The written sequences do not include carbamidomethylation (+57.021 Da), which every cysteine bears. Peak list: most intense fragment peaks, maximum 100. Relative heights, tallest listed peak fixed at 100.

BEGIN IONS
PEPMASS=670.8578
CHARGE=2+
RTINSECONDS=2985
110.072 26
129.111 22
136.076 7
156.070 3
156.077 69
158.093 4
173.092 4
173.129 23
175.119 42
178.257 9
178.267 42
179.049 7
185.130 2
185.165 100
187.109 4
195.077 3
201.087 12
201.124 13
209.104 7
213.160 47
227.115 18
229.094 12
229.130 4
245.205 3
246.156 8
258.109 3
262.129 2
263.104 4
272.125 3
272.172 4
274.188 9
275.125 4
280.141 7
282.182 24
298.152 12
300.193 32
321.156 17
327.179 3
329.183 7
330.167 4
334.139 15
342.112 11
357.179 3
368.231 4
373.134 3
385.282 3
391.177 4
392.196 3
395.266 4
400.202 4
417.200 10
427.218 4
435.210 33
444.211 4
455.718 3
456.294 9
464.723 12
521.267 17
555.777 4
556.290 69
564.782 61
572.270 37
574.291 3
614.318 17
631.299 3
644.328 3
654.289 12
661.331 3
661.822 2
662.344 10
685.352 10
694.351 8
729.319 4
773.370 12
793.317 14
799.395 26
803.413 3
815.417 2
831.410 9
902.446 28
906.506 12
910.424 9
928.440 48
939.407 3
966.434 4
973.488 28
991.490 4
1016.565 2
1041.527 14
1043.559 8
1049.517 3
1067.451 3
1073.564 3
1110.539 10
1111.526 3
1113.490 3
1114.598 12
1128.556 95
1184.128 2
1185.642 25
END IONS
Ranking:
1) LVSIENIHHAAH - firm
Theoretical neutral mass: 1339.6997 Da | Bonds covered: 11 of 11 | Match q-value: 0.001 | From protein: Probable transcriptional regulator protein, TetR family (RHE_PC00210, Q2K1Q5) | Location: 112-123 | Organism: Rhizobium etli | Observed mass: 1339.701 Da | Termini: one end was not made by the enzyme
Fragment matches: {"156.077": "y1", "227.115": "y2", "298.152": "y3", "435.210": "y4", "572.270": "y5", "685.352": "y6", "799.395": "y7", "400.202": "y7++", "928.440": "y8", "464.723": "y8++", "1041.527": "y9", "521.267": "y9++", "1128.556": "y10", "564.782": "y10++", "614.318": "y11++", "213.160": "b2", "300.193": "b3", "906.506": "b8", "1043.559": "b9", "1114.598": "b10", "1185.642": "b11", "209.104": "y2-H2O", "280.141": "y3-H2O", "417.200": "y4-H2O", "910.424": "y8-H2O", "455.718": "y8-H2O++", "1110.539": "y10-H2O", "1111.526": "y10-NH3", "555.777": "y10-H2O++", "282.182": "b3-H2O", "395.266": "b4-H2O", "185.165": "a2", "662.344": "precursor-NH3++", "173.129": "SI-CO internal", "187.109": "VS internal", "201.124": "SI internal", "275.125": "HH internal", "330.167": "SIE internal", "357.179": "IEN internal", "444.211": "SIEN internal", "110.072": "imm(H)"}

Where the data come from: Source organism: Rhizobium etli CFN 42. Sample conditions: strain: CFN42; material: free-living cells; setting: free-living culture; time: 6 h growth; medium: minimal medium with ammonium chloride and succinate. Protease: trypsin. Recorded with HCD fragmentation (instrument: LTQ).